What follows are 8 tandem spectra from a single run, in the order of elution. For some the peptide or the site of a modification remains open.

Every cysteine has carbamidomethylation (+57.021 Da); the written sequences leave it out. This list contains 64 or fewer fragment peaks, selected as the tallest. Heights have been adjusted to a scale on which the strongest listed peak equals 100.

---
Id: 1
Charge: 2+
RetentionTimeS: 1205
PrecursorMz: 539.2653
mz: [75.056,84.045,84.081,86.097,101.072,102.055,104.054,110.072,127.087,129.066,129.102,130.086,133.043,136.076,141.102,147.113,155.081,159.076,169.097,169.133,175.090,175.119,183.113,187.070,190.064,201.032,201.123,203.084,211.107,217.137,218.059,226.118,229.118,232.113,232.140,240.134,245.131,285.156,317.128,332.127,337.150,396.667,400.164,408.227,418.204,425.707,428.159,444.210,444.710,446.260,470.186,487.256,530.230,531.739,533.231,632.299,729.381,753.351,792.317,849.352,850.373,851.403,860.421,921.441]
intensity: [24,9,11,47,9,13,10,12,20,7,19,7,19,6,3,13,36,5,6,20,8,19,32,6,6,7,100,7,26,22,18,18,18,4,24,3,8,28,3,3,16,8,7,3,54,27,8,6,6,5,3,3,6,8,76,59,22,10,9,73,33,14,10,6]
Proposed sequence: unassigned

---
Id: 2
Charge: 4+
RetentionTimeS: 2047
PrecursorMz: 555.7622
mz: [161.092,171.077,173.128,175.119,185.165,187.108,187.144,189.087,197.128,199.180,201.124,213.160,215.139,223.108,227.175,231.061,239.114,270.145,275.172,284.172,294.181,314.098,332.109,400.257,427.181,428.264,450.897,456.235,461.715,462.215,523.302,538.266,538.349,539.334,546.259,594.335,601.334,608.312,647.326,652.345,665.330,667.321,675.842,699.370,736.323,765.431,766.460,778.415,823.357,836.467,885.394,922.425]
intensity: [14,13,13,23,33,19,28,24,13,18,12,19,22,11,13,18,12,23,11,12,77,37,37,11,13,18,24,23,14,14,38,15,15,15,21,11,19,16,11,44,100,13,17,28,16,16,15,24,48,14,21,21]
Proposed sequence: unassigned

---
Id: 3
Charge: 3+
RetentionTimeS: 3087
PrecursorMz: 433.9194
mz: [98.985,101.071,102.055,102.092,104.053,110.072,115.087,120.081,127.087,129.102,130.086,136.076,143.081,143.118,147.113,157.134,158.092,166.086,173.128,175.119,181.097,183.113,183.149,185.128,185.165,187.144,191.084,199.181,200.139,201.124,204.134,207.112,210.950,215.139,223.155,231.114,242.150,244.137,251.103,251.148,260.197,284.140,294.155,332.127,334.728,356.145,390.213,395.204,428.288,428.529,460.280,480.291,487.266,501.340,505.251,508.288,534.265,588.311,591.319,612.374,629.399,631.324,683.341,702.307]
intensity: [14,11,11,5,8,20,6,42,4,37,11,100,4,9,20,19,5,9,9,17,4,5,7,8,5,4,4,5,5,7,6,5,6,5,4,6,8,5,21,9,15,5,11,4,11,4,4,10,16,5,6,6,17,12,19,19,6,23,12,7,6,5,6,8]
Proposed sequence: HLSGIYQGALIK, probability 98%
Calculated mass: 1298.7347 Da | Precursor mass error: +1.3 ppm | Intensity explained: 41% | Bonds covered: 8 of 11 | Species: Giardia intestinalis
Fragment annotation: 101.071 imm Q; 110.072 imm H; 129.102 y1-H2O; 130.086 y1-NH3; 136.076 imm Y; 147.113 y1; 187.144 y3(2+); 223.155 a2; 242.150 internal GAL; 251.148 b2; 260.197 y2; 395.204 b4; 480.291 a5; 501.340 y5; 508.288 b5; 612.374 y6-NH3; 629.399 y6

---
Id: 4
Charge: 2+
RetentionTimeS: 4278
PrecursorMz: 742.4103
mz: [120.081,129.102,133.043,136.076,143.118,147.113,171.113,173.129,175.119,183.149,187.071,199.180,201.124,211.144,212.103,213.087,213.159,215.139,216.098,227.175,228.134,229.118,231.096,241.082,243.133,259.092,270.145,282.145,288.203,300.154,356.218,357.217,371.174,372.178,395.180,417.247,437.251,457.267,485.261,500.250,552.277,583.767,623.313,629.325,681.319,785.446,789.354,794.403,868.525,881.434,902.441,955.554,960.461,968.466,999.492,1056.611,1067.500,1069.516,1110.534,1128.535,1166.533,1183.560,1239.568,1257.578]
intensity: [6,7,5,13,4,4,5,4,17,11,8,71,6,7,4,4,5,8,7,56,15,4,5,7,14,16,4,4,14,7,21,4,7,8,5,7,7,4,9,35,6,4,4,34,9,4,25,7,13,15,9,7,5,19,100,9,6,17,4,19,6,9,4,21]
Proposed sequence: EGLQTSPAEIAVLR, probability 80%
Fragment annotation: 175.119 y1; 187.071 b2; 282.145 b3-H2O; 288.203 y2; 300.154 b3; 868.525 y8; 955.554 y9; 1056.611 y10

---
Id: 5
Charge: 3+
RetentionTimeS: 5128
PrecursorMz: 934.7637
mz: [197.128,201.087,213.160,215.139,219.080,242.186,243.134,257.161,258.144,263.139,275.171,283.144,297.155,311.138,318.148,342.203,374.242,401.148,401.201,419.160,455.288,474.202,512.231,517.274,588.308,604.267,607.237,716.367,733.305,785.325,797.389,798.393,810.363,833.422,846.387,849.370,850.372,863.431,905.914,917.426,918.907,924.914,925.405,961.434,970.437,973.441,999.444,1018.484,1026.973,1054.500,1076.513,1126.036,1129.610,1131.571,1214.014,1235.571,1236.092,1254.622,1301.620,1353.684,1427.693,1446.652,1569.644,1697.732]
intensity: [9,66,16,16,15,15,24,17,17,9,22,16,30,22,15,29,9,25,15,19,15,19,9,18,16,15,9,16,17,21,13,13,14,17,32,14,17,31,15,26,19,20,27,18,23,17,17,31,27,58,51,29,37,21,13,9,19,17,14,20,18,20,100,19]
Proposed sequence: unknown

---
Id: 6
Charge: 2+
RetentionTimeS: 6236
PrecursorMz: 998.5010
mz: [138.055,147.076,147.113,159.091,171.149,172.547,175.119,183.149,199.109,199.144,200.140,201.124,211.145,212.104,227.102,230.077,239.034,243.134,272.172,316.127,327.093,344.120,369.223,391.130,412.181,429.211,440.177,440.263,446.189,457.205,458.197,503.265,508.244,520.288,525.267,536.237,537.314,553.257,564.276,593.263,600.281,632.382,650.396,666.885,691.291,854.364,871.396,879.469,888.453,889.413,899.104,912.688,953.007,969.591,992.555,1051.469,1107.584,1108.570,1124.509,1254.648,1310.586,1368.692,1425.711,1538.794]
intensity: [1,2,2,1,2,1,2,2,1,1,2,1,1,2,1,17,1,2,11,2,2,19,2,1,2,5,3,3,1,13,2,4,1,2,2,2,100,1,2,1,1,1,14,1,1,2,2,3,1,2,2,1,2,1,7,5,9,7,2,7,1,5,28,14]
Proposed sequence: no reliable match

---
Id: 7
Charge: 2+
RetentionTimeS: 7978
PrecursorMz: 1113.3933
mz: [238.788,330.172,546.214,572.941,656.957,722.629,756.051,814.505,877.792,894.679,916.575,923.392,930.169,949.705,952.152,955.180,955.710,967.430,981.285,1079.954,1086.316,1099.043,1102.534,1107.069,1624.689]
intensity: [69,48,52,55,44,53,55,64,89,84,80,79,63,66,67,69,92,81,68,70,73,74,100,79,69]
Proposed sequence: not identified

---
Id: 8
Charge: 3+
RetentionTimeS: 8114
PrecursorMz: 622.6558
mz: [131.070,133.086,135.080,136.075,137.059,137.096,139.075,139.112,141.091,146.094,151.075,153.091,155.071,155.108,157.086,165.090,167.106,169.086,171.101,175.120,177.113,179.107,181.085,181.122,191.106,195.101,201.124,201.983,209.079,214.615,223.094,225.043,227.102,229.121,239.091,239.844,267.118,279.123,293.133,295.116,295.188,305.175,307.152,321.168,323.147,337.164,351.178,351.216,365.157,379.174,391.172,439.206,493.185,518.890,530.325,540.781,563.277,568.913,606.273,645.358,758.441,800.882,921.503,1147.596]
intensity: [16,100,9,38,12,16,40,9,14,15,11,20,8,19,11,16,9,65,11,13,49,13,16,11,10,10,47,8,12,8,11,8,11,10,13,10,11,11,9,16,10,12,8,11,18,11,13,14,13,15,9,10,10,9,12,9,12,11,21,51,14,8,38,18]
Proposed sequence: DLDYVIPEYIDELLR, probability 98%
Calculated mass: 1864.9458 Da | Precursor mass error: -0.1 ppm | Intensity explained: 24% | Bonds covered: 8 of 14 | Species: Giardia intestinalis
Fragment annotation: 136.075 imm Y; 175.120 y1; 201.124 a2; 229.121 b2; 530.325 y4; 606.273 b5; 645.358 y5; 758.441 y6; 921.503 y7; 1147.596 y9

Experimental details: The origin of the sample is Giardia lamblia ATCC 50803. Proteomic comparison of two UV-mutagenesis-derived, in vitro selected metronidazole-resistant Giardia intestinalis lines (M1, M2) and a spontaneous sensitive revertant (M1NR) with their parental line WB-C6, to find changes underlying metronidazole resistance. Four replicates per line were grown without metronidazole; M1 was also grown with 20 µM metronidazole. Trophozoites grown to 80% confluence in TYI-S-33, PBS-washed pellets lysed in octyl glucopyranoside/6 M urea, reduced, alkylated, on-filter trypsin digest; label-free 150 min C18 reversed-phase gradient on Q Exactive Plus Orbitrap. Conditions of this sample: material: trophozoite cells; medium: TYI-S-33; strain: WB-C6; genotype: parental, metronidazole sensitive. The peptides come from proteins digested with trypsin. Fragment spectra were generated by HCD and measured on Q Exactive Plus.